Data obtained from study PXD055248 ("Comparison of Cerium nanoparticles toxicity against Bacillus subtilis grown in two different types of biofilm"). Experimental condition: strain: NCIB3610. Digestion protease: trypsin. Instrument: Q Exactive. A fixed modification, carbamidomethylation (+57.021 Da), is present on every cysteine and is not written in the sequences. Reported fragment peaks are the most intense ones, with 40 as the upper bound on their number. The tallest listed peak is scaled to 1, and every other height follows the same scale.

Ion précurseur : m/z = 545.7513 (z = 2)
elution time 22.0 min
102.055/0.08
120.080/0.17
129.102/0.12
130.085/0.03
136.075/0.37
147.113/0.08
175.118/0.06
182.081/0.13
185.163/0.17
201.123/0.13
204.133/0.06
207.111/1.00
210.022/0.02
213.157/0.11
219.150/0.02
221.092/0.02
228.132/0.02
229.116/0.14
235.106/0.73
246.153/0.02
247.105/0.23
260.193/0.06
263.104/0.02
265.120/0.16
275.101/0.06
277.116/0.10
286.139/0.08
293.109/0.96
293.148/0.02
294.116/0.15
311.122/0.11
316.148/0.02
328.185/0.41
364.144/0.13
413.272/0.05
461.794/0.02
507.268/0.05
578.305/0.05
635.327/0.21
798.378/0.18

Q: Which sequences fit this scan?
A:
1. EYYGANFAR - 0.99

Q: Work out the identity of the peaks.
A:
b2	293.109
imm Y	136.075
y6	635.327
y7	798.378
imm F	120.080
a2	265.120
a1	102.055
b2-H2O	275.101
y1	175.118
y5	578.305
y4	507.268
y2	246.153

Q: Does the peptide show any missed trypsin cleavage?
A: None.

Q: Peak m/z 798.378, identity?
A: At m/z 798.378 the ion is y7, which denotes the last 7 residues (YGANFAR), charge 1+.

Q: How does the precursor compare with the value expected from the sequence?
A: That is an error of +0.1 ppm, since the calculated m/z is 545.7513.